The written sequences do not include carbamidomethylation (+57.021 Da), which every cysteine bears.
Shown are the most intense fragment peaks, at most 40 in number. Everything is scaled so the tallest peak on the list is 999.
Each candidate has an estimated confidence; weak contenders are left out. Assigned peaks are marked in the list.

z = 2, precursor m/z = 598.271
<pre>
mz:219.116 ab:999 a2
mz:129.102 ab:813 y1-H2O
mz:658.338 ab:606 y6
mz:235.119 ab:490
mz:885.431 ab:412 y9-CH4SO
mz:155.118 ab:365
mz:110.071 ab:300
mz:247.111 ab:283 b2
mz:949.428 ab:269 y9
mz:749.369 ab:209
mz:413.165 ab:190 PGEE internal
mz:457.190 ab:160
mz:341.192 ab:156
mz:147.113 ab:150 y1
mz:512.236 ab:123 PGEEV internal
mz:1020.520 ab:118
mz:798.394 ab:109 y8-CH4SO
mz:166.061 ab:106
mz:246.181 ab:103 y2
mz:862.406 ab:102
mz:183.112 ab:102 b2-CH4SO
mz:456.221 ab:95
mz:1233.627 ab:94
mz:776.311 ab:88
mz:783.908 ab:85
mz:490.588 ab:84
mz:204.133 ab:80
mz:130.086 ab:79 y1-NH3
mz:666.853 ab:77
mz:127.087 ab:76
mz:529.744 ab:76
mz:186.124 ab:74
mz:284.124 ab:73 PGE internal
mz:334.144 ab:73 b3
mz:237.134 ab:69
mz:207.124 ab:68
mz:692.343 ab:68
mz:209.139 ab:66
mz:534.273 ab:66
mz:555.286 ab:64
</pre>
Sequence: M(ox)VSGM(ox)PGEEVK
Confidence: confident, 99%
Mods: oxidation on M1 and oxidation on M5
Elemental formula: C48H82N12O19S2
Theoretical neutral mass: 1194.5261 Da
Intensity explained: 58%
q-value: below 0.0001
Observed mass: 1194.527 Da

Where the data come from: The peptides result from digestion with trypsin. Recorded with HCD fragmentation (instrument: Q Exactive).